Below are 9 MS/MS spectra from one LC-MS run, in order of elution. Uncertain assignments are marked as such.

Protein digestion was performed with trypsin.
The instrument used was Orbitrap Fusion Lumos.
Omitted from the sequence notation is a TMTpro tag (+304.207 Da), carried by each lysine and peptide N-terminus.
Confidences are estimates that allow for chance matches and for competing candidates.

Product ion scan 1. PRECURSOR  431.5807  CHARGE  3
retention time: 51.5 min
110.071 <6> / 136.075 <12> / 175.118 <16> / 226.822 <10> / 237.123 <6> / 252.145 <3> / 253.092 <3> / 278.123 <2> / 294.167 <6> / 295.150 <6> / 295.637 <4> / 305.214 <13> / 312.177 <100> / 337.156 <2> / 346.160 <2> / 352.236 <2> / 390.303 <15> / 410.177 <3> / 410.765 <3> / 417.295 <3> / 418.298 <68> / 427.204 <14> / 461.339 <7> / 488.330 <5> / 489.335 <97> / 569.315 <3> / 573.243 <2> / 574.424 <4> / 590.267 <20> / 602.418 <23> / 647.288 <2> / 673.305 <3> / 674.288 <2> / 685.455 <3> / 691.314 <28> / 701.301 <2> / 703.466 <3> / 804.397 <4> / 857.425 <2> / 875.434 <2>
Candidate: LALTYDHR - 0.99
Modified residues: only the fixed ones
Elemental formula: C52[13C]7H94N14[15N]2O16
Bond coverage: 7 of 7
Taxon: Bdellovibrio bacteriovorus
Peak labels: 175.118 (y_1); 312.177 (y_2); 427.204 (y_3); 590.267 (y_4); 295.637 (y_4^2+); 691.314 (y_5); 346.160 (y_5^2+); 804.397 (y_6); 875.434 (y_7); 418.298 (b_1); 489.335 (b_2); 602.418 (b_3); 703.466 (b_4); 294.167 (y_2-H2O); 295.150 (y_2-NH3); 410.177 (y_3-NH3); 573.243 (y_4-NH3); 673.305 (y_5-H2O); 674.288 (y_5-NH3); 337.156 (y_5-H2O^2+); 857.425 (y_7-H2O); 685.455 (b_4-H2O); 390.303 (a_1); 461.339 (a_2); 574.424 (a_3); 253.092 (internal DH); 110.071 (Imm-H); 136.075 (Imm-Y); 305.214 (whole tag)

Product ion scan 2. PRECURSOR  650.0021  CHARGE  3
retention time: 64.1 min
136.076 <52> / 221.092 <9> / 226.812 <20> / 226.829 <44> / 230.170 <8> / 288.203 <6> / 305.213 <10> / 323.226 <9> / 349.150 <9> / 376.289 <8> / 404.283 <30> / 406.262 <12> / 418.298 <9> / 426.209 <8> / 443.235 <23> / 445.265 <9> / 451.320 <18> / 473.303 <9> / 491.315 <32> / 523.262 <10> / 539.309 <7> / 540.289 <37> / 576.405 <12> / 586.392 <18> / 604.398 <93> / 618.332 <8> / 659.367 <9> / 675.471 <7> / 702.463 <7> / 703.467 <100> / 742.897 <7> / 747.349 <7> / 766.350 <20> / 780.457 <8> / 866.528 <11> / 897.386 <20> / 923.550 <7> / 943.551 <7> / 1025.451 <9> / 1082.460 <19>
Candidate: VSLVYGQMN[Ammonia-loss]EPPGNR - 0.70
Peak labels: 443.235 (y_4); 540.289 (y_5); 766.350 (y_7); 897.386 (y_8); 1025.451 (y_9); 1082.460 (y_10); 404.283 (b_1); 491.315 (b_2); 604.398 (b_3); 703.467 (b_4); 866.528 (b_5); 923.550 (b_6); 426.209 (y_4-NH3); 523.262 (y_5-NH3); 473.303 (b_2-H2O); 586.392 (b_3-H2O); 376.289 (a_1); 576.405 (a_3); 675.471 (a_4); 221.092 (internal YG); 349.150 (internal YGQ); 136.076 (Imm-Y); 305.213 (whole tag)

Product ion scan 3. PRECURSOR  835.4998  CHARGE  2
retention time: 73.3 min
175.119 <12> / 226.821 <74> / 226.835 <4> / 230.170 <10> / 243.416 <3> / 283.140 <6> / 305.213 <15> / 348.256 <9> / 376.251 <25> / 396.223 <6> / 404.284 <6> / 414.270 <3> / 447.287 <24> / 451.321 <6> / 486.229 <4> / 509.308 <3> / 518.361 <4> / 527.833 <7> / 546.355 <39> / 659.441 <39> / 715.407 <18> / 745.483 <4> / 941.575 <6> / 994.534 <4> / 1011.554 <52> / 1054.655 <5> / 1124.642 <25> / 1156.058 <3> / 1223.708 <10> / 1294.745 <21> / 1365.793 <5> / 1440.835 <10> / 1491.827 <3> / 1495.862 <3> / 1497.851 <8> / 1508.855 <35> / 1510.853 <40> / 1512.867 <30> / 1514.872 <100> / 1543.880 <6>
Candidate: AAVLPANLIQAQ[Deamidated]R - 0.80; alternatively AAVLPANLIQ[Deamidated]AQR - 0.15
Localization is not certain.
Peak labels (top candidate): 175.119 (y_1); 1011.554 (y_9); 1124.642 (y_10); 1223.708 (y_11); 1294.745 (y_12); 376.251 (b_1); 447.287 (b_2); 546.355 (b_3); 659.441 (b_4); 941.575 (b_7); 1054.655 (b_8); 486.229 (y_4-NH3); 994.534 (y_9-NH3); 348.256 (a_1); 518.361 (a_3); 283.140 (internal PAN); 396.223 (internal LPAN); 509.308 (internal PANLI); 305.213 (whole tag)

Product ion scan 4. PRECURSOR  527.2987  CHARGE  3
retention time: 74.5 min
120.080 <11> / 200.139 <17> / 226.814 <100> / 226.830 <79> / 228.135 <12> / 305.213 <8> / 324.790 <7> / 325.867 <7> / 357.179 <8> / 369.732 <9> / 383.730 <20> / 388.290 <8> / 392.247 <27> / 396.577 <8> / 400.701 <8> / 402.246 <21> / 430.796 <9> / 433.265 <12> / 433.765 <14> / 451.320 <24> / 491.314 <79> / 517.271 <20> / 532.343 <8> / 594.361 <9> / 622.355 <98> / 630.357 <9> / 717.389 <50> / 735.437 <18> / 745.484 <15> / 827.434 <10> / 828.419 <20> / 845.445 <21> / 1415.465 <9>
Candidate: SVMLQSLN[Deamidated]NIR - 0.99
Modified residues: deamidation on N8
Elemental formula: C61[13C]7H119N17[15N]2O21S
Bond coverage: 8 of 10
Peak labels: 402.246 (y_3); 517.271 (y_4); 630.357 (y_5); 717.389 (y_6); 845.445 (y_7); 392.247 (b_1); 491.314 (b_2); 622.355 (b_3); 735.437 (b_4); 827.434 (y_7-H2O); 828.419 (y_7-NH3); 594.361 (a_3); 200.139 (internal NI-CO); 228.135 (internal NI); 305.213 (whole tag)

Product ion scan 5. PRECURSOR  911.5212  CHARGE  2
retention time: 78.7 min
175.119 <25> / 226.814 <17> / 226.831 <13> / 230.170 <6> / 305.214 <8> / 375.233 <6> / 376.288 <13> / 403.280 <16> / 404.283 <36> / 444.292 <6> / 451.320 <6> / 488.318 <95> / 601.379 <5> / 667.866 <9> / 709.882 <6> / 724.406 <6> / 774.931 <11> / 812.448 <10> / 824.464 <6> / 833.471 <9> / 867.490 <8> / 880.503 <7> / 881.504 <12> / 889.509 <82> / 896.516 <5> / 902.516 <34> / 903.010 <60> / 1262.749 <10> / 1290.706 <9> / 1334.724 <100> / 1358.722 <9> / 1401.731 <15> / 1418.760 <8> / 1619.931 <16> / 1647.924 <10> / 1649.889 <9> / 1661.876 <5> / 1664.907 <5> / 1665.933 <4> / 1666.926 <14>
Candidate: VPTPNVSVVDLTVR with a sodium ion in place of a proton (+21.982 Da); the site is not settled - 0.40
Peak labels: 175.119 (y_1); 375.233 (y_3); 488.318 (y_4); 1418.760 (y_13); 709.882 (y_13^2+); 404.283 (b_1); 1334.724 (b_10); 1647.924 (b_13); 1401.731 (y_13-NH3); 376.288 (a_1); 1619.931 (a_13); 902.516 (precursor-H2O^2+); 903.010 (precursor-NH3^2+); 305.214 (whole tag)

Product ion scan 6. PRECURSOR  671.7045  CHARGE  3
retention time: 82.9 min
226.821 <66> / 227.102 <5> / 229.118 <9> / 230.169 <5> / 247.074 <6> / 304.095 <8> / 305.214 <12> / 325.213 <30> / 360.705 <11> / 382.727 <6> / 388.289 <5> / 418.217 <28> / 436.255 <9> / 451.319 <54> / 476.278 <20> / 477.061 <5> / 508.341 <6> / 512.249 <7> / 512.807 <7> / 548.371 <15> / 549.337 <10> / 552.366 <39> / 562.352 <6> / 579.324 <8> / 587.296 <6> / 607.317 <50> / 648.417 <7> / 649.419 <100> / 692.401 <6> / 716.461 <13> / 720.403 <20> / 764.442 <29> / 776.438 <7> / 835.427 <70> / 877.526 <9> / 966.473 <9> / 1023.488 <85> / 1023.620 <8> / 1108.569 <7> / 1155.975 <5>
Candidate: GNMIDMGILDPTK - 0.99
Modified residues: only the fixed ones
Elemental formula: C75[13C]14H151N17[15N]4O26S2
Bond coverage: 11 of 12
Peak labels: 451.319 (y_1); 552.366 (y_2); 649.419 (y_3); 325.213 (y_3^2+); 764.442 (y_4); 382.727 (y_4^2+); 877.526 (y_5); 476.278 (b_2); 607.317 (b_3); 720.403 (b_4); 835.427 (b_5); 966.473 (b_6); 1023.488 (b_7); 579.324 (a_3); 692.401 (a_4); 229.118 (internal ID); 247.074 (internal DM); 304.095 (internal DMG); 305.214 (whole tag)

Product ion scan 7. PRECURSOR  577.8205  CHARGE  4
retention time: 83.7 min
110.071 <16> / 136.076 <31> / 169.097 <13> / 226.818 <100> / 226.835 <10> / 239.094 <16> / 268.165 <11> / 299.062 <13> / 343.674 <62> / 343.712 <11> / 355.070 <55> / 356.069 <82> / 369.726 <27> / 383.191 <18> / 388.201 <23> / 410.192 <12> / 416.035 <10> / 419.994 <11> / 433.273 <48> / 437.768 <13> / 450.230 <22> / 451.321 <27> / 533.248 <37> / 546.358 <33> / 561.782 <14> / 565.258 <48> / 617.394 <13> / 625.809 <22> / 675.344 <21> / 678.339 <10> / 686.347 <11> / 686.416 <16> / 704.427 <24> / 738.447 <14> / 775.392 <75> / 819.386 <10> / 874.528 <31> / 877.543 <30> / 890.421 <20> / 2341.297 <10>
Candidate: QIASLGIYPAVDPLDSTSR with an M+1 precursor - 0.99
Modified residues: only the fixed ones
Elemental formula: C96[13C]7H168N24[15N]2O33
Bond coverage: 10 of 18
Peak labels: 450.230 (y_4); 565.258 (y_5); 678.339 (y_6); 775.392 (y_7); 388.201 (y_7^2+); 890.421 (y_8); 433.273 (b_1); 546.358 (b_2); 617.394 (b_3); 704.427 (b_4); 874.528 (b_6); 686.416 (b_4-H2O); 268.165 (internal PAV); 383.191 (internal PAVD); 136.076 (Imm-Y)

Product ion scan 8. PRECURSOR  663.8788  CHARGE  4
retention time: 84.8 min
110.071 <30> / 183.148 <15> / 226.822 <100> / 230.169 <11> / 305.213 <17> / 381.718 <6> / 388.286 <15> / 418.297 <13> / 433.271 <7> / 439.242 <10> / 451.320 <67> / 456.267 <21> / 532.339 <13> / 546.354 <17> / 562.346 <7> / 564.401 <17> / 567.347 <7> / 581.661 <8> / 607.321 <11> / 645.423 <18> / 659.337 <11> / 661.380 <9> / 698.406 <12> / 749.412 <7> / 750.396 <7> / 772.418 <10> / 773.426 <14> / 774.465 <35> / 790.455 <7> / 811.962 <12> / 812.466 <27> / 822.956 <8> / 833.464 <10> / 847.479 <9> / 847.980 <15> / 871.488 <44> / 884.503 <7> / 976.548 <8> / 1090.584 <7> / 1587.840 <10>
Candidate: IQVEHPVTEMITGVDLIK, carrying a sodium ion in place of a proton (+21.982 Da) at an undetermined site - 0.90
Peak labels: 451.320 (y_1); 564.401 (y_2); 773.426 (y_11^2+); 822.956 (y_12^2+); 871.488 (y_13^2+); 418.297 (b_1); 546.354 (b_2); 645.423 (b_3); 774.465 (b_4); 456.267 (b_5^2+); 110.071 (Imm-H); 305.213 (whole tag)

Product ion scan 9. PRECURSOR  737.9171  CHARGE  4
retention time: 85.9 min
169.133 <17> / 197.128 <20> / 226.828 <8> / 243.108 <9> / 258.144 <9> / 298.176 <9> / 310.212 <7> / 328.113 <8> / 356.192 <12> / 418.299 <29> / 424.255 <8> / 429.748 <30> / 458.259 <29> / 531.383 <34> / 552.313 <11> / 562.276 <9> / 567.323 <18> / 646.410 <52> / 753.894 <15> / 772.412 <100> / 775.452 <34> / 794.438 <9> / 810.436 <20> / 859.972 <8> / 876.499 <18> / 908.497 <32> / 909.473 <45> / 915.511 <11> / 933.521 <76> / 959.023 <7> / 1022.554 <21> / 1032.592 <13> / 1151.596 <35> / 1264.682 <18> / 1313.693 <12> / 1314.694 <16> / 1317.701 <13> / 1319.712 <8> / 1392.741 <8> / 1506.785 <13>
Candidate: LIDETGVTPVINQIELHPLMQQR - 0.90
Modified residues: only the fixed ones
Elemental formula: C124[13C]7H219N33[15N]2O39S
Bond coverage: 18 of 22
Peak labels: 562.276 (y_4); 772.412 (y_6); 909.473 (y_7); 1022.554 (y_8); 1151.596 (y_9); 1264.682 (y_10); 1392.741 (y_11); 1506.785 (y_12); 753.894 (y_12^2+); 810.436 (y_13^2+); 859.972 (y_14^2+); 908.497 (y_15^2+); 959.023 (y_16^2+); 418.299 (b_1); 531.383 (b_2); 646.410 (b_3); 775.452 (b_4); 876.499 (b_5); 933.521 (b_6); 1032.592 (b_7); 915.511 (b_6-H2O); 169.133 (internal PV-CO); 197.128 (internal PV); 243.108 (internal NQ); 258.144 (internal TGV); 298.176 (internal VTP); 310.212 (internal PVI); 356.192 (internal INQ); 424.255 (internal PVIN); 552.313 (internal PVINQ)